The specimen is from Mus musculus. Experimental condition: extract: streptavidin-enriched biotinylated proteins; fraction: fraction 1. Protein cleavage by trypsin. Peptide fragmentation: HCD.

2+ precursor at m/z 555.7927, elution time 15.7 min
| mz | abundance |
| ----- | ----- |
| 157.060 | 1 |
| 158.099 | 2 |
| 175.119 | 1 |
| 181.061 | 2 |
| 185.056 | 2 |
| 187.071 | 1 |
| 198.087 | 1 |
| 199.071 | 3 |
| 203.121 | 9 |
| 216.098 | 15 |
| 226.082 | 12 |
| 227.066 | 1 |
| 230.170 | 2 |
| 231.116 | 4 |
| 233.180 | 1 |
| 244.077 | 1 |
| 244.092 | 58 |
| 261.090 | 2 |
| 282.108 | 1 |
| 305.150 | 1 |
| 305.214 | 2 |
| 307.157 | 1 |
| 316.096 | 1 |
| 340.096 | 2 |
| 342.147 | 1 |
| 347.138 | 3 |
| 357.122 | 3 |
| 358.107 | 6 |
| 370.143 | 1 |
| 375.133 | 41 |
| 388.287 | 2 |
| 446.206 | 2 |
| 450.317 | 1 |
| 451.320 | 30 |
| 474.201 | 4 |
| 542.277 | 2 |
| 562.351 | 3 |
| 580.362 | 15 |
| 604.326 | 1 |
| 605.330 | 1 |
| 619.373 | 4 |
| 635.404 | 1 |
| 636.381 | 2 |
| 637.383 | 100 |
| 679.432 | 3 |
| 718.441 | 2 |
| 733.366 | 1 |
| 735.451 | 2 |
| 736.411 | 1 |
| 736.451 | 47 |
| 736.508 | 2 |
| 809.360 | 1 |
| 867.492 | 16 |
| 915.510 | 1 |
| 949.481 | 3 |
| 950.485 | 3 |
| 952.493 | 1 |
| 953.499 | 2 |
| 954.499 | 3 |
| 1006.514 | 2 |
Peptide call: NEMVGEK(+304.21) (99%)
Modified residues: a TMTpro tag on K7
Backbone bonds with an ion: 5 of 6
Protein: Histidine--tRNA ligase, cytoplasmic (Hars1, Q61035)
Protein positions: 251-257
Protein's organism: Mus musculus
Precursor neutral mass: 1109.571 Da
Residues whose order the peaks leave open: N1-E2
Assignments:
  637.38 y(3)
  244.09 b(2)
  736.45 y(4)
  375.13 b(3)
  451.32 y(1)
  867.49 y(5)
  216.10 a(2)
  580.36 y(2)
  226.08 b(2)-18
  203.12 MV-28 internal
  358.11 b(3)-17
  474.20 b(4)
  231.12 MV internal
  619.37 y(3)-18
  347.14 a(3)
  562.35 y(2)-18
  357.12 b(3)-18
  305.21 tag ion
  261.09 EM internal
  446.21 a(4)
  718.44 y(4)-18
  227.07 b(2)-17
  187.07 GE internal